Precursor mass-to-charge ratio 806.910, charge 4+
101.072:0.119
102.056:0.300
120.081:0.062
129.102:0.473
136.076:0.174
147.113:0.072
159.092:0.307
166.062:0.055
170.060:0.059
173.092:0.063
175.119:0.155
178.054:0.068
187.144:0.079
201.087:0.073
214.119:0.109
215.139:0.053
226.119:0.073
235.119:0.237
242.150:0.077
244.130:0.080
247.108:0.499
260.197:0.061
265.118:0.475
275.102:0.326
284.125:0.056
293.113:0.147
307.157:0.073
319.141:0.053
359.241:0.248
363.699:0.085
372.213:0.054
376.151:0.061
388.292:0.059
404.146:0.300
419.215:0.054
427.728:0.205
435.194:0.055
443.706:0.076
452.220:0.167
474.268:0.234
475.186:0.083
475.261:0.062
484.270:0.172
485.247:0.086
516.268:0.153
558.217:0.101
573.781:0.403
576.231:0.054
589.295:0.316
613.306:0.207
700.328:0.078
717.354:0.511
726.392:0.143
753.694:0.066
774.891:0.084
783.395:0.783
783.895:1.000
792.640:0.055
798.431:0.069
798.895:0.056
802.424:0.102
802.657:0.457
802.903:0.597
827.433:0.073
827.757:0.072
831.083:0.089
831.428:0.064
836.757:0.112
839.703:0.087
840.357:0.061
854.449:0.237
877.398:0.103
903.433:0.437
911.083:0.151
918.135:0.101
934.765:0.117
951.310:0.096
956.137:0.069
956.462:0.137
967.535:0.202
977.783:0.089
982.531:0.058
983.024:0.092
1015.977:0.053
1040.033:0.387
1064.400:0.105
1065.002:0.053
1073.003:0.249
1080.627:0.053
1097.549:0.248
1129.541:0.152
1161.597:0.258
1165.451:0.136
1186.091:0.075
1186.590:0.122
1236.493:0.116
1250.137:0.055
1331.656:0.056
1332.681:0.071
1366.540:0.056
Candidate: ARQEQLQLINNQLREEDDKWQDDLAR
Assignment confidence: 99%
Could also be: n/a
Modified residues: none; Bond coverage: 15 of 25; Protein match: LIM and calponin homology domains-containing protein 1 (LIMCH1, Q9UPQ0); Measured neutral mass: 3223.611 Da; Order not fixed by the main ion series: A1-E4, N11-D17, L24-A25
What each peak is: imm Q (101.07), imm E (102.06), imm W (159.09), y1 (175.12), internal QL (242.15), internal DK (244.13), b5 2+ (307.16), y3 (359.24), b6 2+ (363.70), b7-NH3 2+ (419.22), b7 2+ (427.73), y7-NH3 2+ (443.71), y7 2+ (452.22), y4 (474.27), b8-H2O 2+ (475.26), b8 2+ (484.27), b4 (485.25), y8 2+ (516.27), y9 2+ (573.78), y5 (589.30), b5 (613.31), y6-NH3 (700.33), y6 (717.35), b6 (726.39), p-NH3 4+ (802.66), p-NH3 4+ M+1 (802.90), b20 3+ (836.76), b7 (854.45), y7 (903.43), b23 3+ (956.14), b8 (967.54), y16 2+ (1015.98), b17 2+ (1040.03), y17 2+ (1073.00), b9 (1080.63), b18 2+ (1097.55), y18 2+ (1129.54), b19 2+ (1161.60), y19 2+ (1186.09), y19 2+ M+1 (1186.59)

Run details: Taxon: Homo sapiens. The sample: strain: HUVEC; material: endothelial cell lysate immunoprecipitate; treatment: untreated; time: 0 min; method: nanoLC-MS/MS Q Exactive, label-free DDA. The proteins underwent trypsin digestion. Fragmentation method: HCD.